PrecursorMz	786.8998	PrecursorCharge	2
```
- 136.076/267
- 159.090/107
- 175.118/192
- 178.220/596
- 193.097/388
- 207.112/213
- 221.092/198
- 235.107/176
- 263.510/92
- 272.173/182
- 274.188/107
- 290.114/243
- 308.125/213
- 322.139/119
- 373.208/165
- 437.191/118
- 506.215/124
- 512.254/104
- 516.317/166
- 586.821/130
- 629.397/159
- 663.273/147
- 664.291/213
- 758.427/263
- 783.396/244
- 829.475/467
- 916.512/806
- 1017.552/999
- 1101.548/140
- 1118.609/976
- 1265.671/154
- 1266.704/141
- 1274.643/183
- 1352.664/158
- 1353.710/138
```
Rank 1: GYSFTTSAELEIVR
Posterior probability: 99%
Not ruled out: none
Calculated mass: 1571.7831 Da | Mass error: +1.2 ppm | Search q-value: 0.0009 | Measured neutral mass: 1571.785 Da | Stretches of unproven order: G1-Y2, E11-I12
Annotated peaks: 136.076 Y immonium, 175.118 y1, 193.097 a2, 207.112 internal SF-CO, 221.092 b2, 235.107 internal SF, 274.188 y2, 290.114 b3-H2O, 308.125 b3, 437.191 b4-H2O, 516.317 y4, 629.397 y5, 758.427 y6, 829.475 y7, 916.512 y8, 1017.552 y9, 1118.609 y10, 1265.671 y11

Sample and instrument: In terms of species, the sample is from Pyropia haitanensis. The protein sample was treated with trypsin for digestion. Spectra were recorded on Orbitrap Fusion Lumos using HCD fragmentation.